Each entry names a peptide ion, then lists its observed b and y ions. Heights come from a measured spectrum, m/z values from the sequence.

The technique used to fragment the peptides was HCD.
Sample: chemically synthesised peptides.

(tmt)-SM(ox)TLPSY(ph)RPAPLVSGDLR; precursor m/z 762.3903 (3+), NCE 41
175.119	21	y(1)
288.203	100	y(2)
317.202	7	b(1)
460.251	1	y(4)
464.238	1	b(2)
547.283	4	y(5)
565.285	3	b(3)
646.352	3	y(6)
678.369	3	b(4)
759.436	1	y(7)
804.401	3	y(14) 2+
856.489	6	y(8)
860.943	3	y(15) 2+
927.526	5	y(9)
1024.579	8	y(10)

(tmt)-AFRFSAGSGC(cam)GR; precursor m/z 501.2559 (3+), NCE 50
175.119	100	y(1)
225.100	2	y(4) 2+
232.140	17	y(2)
301.207	95	b(1)
302.692	12	b(3) 2+
376.226	3	b(4) 2+
392.171	8	y(3)
419.742	6	b(5) 2+
448.276	43	b(2)
449.193	17	y(4)
455.261	5	b(6) 2+
483.772	10	b(7) 2+
527.288	3	b(8) 2+
536.225	13	y(5)
593.246	28	y(6)
664.283	18	y(7)
751.315	24	y(8)
751.445	2	b(4)
898.384	14	y(9)

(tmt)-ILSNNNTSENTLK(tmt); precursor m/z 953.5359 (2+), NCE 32
343.254	100	b(1)
376.276	86	y(1)
456.338	59	b(2)
489.360	29	y(2)
543.370	26	b(3)
590.407	21	y(3)
657.413	17	b(4)
704.450	30	y(4)
771.456	17	b(5)
833.493	12	y(5)
885.499	17	b(6)
920.525	21	y(6)
986.547	11	b(7)
1021.573	14	y(7)
1073.579	8	b(8)
1135.616	11	y(8)
1202.621	11	b(9)
1249.659	9	y(9)
1316.664	8	b(10)
1363.702	8	y(10)
1417.712	8	b(11)
1450.734	20	y(11)
1530.796	6	b(12)
1563.818	18	y(12)

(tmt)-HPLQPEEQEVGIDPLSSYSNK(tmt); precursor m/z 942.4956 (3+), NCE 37
353.216	15	b(4) 2+
367.229	63	b(1)
376.276	35	y(1)
464.282	4	b(2)
466.264	7	b(6) 2+
490.319	16	y(2)
530.785	12	b(7) 2+
562.811	6	y(8) 2+
577.366	61	b(3)
594.814	15	b(8) 2+
659.335	28	b(9) 2+
705.424	100	b(4)
708.870	2	b(10) 2+
737.380	6	b(11) 2+
740.414	20	y(4)
819.433	1	y(13) 2+
827.446	26	y(5)
851.436	1	b(13) 2+
914.478	39	y(6)
931.520	11	b(6)
956.504	1	b(15) 2+
1027.562	10	y(7)
1060.562	15	b(7)
1124.615	43	y(8)
1188.621	5	b(8)
1239.642	15	y(9)
1317.664	6	b(9)
1352.726	2	y(10)
1409.747	10	y(11)
1473.754	5	b(11)
1508.816	2	y(12)

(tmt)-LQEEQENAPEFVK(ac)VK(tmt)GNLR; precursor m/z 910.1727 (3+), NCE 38
175.119	58	y(1)
288.203	14	y(2)
343.254	100	b(1)
402.246	8	y(3)
408.766	10	y(5) 2+
458.301	14	y(6) 2+
459.267	50	y(4)
471.313	90	b(2)
543.353	19	y(7) 2+
592.887	19	y(8) 2+
600.355	84	b(3)
666.422	45	y(9) 2+
729.398	90	b(4)
730.943	4	y(10) 2+
779.469	85	y(11) 2+
814.988	22	y(12) 2+
816.525	31	y(5)
857.457	59	b(5)
872.009	12	y(13) 2+
915.594	29	y(6)
936.531	7	y(14) 2+
986.499	52	b(6)
1000.560	7	y(15) 2+
1065.081	5	y(16) 2+
1085.699	38	y(7)
1100.542	60	b(7)
1129.603	5	y(17) 2+
1171.579	53	b(8)
1184.768	22	y(8)
1193.632	7	y(18) 2+
1221.157	3	b(17) 2+
1277.699	14	b(18) 2+
1331.836	19	y(9)
1397.675	6	b(10)
1460.879	12	y(10)
1544.743	3	b(11)
1557.931	46	y(11)
1628.969	5	y(12)
1643.811	3	b(12)
1743.011	2	y(13)

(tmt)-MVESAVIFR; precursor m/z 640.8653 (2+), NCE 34
175.119	100	y(1)
322.187	13	y(2)
361.211	59	b(1)
435.271	4	y(3)
460.279	20	b(2)
534.340	3	y(4)
589.322	18	b(3)
605.377	4	y(5)
676.354	8	b(4)
692.409	16	y(6)
747.391	28	b(5)
821.452	9	y(7)
846.459	33	b(6)
920.520	16	y(8)
959.543	16	b(7)
1106.612	6	b(8)

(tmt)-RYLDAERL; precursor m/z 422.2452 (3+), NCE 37
132.102	7	y(1)
193.639	28	b(1) 2+
275.171	8	b(2) 2+
288.203	16	y(2)
331.713	4	b(3) 2+
386.271	4	b(1)
389.226	100	b(4) 2+
417.246	10	y(3)
424.745	20	b(5) 2+
488.283	47	y(4)
489.266	39	b(6) 2+
603.310	51	y(5)
716.394	8	y(6)
777.446	6	b(4)
879.457	6	y(7)
977.525	2	b(6)

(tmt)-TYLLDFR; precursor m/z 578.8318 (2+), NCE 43
175.119	22	y(1)
322.187	100	y(2)
331.218	13	b(1)
437.214	1	y(3)
494.281	18	b(2)
607.365	14	b(3)
720.449	3	b(4)
826.446	1	y(6)
835.476	11	b(5)

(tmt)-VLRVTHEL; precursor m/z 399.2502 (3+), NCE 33
132.102	19	y(1)
261.145	1	y(2)
299.716	15	b(3) 2+
329.239	9	b(1)
349.250	2	b(4) 2+
398.203	2	y(3)
399.774	40	b(5) 2+
442.323	4	b(2)
468.303	100	b(6) 2+
499.251	1	y(4)
532.824	24	b(7) 2+
598.424	1	b(3)
798.540	6	b(5)